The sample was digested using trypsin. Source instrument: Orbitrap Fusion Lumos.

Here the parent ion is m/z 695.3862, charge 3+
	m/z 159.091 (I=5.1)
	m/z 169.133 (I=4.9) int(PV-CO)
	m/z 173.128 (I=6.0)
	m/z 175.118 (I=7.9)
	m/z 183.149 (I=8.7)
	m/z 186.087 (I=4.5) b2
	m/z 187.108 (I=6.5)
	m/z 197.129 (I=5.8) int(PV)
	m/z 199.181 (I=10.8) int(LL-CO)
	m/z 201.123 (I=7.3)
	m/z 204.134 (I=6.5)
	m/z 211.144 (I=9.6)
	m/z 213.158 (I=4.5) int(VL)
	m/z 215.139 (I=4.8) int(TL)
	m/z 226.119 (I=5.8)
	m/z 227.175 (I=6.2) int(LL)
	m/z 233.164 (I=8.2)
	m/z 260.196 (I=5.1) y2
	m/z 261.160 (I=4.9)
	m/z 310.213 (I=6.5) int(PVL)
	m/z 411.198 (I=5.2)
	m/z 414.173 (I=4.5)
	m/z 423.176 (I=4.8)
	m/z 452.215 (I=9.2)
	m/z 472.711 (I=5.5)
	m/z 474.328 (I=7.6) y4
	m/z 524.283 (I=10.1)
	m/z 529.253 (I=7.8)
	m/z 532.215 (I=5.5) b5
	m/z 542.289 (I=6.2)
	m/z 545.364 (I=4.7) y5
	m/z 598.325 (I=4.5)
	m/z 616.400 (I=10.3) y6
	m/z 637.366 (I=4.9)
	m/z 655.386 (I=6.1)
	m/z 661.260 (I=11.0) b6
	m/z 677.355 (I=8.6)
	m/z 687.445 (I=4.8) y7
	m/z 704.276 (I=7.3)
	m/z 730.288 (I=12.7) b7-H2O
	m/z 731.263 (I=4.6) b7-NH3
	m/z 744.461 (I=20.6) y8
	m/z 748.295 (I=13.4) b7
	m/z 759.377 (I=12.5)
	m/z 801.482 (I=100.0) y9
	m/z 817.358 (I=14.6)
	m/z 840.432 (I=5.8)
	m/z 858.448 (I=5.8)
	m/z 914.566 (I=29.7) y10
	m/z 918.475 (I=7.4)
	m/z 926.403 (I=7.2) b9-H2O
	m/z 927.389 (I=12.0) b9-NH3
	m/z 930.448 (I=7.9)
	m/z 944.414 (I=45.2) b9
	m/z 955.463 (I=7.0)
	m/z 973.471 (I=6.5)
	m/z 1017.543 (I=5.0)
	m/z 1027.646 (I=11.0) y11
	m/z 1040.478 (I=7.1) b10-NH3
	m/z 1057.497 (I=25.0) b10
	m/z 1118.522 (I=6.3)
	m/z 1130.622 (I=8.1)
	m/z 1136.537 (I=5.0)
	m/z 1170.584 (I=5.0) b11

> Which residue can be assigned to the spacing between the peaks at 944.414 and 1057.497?
gap=113.083; residue=leucine or isoleucine (L/I); residue mass=113.084

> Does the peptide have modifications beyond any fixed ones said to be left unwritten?
Yes. Modification list: oxidation on M4.

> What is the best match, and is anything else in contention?
NAQM[+15.9949]AESPVLLLGGAAATLLK 99%

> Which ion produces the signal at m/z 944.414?
m/z 944.414 represents b9, namely the first 9 residues (NAQMAESPV), charge 1+.

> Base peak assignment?
The ion observed at m/z 801.482 is y9. It represents the last 9 residues (GGAAATLLK), charge 1+.

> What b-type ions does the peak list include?
b2, b5, b6, b7, b9, b10 and b11.

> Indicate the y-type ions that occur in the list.
y2, y4, y5, y6, y7, y8, y9, y10 and y11.